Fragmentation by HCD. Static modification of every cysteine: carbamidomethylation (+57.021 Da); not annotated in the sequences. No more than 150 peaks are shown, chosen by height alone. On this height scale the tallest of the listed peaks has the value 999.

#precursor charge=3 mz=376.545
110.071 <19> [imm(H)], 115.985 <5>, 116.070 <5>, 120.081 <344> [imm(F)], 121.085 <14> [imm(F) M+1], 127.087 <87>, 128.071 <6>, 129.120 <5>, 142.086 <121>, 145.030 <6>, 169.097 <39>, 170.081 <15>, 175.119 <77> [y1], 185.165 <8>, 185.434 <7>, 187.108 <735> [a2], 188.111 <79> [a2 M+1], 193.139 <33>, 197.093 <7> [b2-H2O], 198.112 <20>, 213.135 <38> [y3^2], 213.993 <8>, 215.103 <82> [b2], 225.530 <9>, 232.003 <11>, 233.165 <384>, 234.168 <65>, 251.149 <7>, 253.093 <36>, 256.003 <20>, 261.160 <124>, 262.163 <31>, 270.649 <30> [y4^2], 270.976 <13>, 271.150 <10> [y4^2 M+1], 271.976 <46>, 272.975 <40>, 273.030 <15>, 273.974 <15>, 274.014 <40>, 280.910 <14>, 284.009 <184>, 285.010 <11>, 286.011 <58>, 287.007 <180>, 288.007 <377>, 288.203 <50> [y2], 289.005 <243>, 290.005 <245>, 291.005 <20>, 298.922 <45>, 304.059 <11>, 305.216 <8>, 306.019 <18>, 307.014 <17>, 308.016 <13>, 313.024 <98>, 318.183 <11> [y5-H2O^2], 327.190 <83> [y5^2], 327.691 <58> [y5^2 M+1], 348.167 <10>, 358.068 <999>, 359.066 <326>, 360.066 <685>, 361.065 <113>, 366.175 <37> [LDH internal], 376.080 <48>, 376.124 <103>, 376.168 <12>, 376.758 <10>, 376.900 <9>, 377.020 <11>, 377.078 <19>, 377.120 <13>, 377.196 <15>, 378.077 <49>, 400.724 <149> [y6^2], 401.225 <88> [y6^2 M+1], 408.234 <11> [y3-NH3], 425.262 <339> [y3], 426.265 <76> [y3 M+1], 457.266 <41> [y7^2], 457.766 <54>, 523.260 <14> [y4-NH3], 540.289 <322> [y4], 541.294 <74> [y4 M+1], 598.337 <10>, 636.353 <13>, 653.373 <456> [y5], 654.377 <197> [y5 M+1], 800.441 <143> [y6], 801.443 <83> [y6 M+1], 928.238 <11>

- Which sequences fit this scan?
  DVLFLDHIR
Assignment confidence: 99%
Also possible: none

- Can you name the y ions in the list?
  y1, y2, y3, y4, y5, y6 and y7.

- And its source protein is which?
  Protein phosphatase 1 regulatory subunit 27 (PPP1R27, Q86WC6), residues 31 to 39.